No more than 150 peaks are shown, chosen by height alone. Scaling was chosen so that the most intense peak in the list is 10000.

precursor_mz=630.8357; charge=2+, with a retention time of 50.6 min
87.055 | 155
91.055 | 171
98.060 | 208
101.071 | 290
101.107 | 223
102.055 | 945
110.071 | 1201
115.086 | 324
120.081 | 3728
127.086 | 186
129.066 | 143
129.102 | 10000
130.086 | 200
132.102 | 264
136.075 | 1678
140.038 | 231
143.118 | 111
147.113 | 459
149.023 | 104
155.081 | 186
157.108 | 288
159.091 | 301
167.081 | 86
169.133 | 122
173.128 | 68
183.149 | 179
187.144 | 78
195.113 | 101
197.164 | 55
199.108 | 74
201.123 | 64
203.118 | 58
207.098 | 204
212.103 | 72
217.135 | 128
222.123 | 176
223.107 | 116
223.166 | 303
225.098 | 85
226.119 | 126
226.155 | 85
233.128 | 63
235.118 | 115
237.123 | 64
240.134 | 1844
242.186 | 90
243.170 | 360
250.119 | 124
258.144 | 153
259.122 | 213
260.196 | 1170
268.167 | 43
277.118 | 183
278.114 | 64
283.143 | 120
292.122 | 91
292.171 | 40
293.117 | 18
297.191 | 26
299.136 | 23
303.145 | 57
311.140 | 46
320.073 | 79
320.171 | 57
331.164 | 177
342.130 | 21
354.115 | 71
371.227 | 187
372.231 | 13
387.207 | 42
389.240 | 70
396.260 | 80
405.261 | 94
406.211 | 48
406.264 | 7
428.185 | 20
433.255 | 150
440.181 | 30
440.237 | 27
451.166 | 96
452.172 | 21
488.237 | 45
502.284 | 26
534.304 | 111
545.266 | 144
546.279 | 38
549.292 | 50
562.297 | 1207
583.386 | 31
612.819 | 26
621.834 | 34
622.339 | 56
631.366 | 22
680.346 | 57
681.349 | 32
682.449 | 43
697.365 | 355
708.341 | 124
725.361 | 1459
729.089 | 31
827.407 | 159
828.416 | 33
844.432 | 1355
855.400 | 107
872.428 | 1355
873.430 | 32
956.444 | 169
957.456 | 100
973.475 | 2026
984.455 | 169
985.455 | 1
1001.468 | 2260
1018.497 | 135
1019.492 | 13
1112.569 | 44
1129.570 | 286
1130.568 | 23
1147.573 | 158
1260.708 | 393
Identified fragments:
101.107  imm. K
102.055  imm. E
120.081  imm. F
132.102  y1
136.075  imm. Y
242.186  y2-H2O
243.170  y2-NH3
260.196  y2
303.145  b2-NH3
320.171  b2
371.227  y3-H2O
372.231  y3-H2O M+1
389.240  y3
405.261  a3
406.264  a3 M+1
433.255  b3
440.181  internal EYF
534.304  a4
545.266  b4-NH3
562.297  b4
621.834  prec-H2O^2
697.365  a5
725.361  b5
844.432  a6
855.400  b6-NH3
872.428  b6
873.430  b6 M+1
973.475  a7
1001.468  b7
1129.570  b8
1130.568  b8 M+1
Shortlist:
- RYLEYFEKI (confidence 99%)
Mods: none; Theoretical neutral mass: 1259.6550 Da; Precursor error: +1.4 ppm; Intensity explained: 47%; Cleavages seen: 7 of 8; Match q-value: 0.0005; From protein: Tetratricopeptide repeat protein 13 (TTC13, Q8NBP0); Organism: Homo sapiens; Neutral mass: 1259.657 Da; Order not shown by the fragments: R1-Y2

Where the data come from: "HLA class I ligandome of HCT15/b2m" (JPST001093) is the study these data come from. Biological source: Homo sapiens. Immunopeptidomics study profiling the HLA class I ligandome (peptides presented by HLA class I) of the colorectal cancer cell line HCT15 carrying beta-2-microglobulin (HCT15/b2m). HLA class I complexes were immunoprecipitated with the W6/32 antibody and the eluted peptides analysed by LC-MS/MS; a single run is deposited. Sample preparation did not include digestion with a protease. The experiment used Q Exactive as its mass spectrometer.